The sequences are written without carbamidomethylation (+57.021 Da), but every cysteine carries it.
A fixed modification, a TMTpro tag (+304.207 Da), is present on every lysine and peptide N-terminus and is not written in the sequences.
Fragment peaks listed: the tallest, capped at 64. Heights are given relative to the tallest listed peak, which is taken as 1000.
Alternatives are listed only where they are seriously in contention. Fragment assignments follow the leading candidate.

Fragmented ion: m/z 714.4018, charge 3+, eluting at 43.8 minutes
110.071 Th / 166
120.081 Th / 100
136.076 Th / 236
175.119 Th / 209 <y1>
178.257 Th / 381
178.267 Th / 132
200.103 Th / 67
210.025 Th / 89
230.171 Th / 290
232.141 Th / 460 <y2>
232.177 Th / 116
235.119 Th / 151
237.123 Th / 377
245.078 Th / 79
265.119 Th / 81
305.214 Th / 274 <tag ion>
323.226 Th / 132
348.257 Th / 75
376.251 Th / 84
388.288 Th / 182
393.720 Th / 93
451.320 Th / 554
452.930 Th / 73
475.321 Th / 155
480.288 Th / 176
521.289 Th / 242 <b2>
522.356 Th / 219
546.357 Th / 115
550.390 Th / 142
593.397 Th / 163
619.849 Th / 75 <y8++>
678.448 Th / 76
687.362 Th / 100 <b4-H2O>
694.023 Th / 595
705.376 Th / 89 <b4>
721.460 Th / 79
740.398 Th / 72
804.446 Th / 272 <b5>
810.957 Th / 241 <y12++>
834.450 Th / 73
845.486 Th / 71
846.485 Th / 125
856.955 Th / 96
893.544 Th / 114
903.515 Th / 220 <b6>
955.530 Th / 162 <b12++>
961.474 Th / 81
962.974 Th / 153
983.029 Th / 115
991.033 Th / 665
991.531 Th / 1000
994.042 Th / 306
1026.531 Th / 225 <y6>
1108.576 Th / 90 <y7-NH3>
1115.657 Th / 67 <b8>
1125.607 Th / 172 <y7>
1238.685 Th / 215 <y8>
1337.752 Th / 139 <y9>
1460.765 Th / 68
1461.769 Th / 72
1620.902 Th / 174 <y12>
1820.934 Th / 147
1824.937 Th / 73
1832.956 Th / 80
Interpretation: SEPSVVIVSCKDGR (99%)
Molecular formula: C79[13C]14H159N21[15N]4O29S
Error: +1.3 ppm
Explained intensity: 29%
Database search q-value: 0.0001
Neutral mass: 2140.184 Da

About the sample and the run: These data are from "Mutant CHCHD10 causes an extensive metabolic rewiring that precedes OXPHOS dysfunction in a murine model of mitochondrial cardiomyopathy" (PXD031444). The sample was obtained from Mus musculus. Sample conditions: material: heart. Digestion: trypsin. Setup: Orbitrap Fusion Lumos, HCD.